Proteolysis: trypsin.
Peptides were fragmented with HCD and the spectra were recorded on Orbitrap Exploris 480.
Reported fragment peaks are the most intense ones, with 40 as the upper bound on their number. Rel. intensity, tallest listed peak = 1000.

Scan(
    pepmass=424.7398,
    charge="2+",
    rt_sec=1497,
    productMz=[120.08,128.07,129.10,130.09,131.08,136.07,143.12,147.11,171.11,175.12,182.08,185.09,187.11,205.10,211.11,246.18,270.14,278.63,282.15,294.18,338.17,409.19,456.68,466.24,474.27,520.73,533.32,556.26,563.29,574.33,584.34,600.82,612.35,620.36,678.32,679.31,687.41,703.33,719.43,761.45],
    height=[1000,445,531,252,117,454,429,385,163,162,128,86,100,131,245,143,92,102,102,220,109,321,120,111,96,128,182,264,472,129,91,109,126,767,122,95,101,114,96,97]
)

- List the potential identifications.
  (ac)-SVSTSVVK
P(correct): 0.99

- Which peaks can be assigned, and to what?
  147.11 y1, 246.18 y2, 533.32 y5, 620.36 y6, 719.43 y7, 129.10 y1-H2O, 130.09 y1-NH3, 211.11 b2-H2O